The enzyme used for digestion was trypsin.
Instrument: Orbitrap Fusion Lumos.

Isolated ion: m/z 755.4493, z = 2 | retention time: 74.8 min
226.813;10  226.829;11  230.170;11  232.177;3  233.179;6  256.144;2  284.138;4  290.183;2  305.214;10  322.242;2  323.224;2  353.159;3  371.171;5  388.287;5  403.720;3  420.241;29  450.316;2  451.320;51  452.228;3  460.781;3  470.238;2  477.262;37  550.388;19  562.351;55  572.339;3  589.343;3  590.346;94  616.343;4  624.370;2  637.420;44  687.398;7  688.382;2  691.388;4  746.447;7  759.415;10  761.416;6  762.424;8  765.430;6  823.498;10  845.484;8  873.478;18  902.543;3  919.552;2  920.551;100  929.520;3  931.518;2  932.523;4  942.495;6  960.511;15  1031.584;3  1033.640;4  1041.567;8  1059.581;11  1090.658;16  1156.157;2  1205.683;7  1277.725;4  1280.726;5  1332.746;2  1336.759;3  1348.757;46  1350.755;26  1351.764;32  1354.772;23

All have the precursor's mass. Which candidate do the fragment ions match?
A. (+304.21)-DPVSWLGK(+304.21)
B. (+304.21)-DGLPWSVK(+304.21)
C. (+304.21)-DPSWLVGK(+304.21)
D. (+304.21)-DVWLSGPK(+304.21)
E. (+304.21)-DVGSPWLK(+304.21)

B

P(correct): 99%
Peak annotations: 256.144 PW-CO internal; 284.138 PW internal; 305.214 cleaved tag; 353.159 PWS-H2O internal; 371.171 PWS internal; 420.241 b1; 451.320 y1; 460.781 y5^2; 470.238 PWSV internal; 477.262 b2; 550.388 y2; 562.351 a3; 572.339 b3-H2O; 590.346 b3; 637.420 y3; 687.398 b4; 746.447 prec-H2O^2; 823.498 y4; 845.484 a5; 873.478 b5; 902.543 y5-H2O; 920.551 y5; 942.495 b6-H2O; 960.511 b6; 1031.584 a7; 1033.640 y6; 1041.567 b7-H2O; 1059.581 b7; 1090.658 y7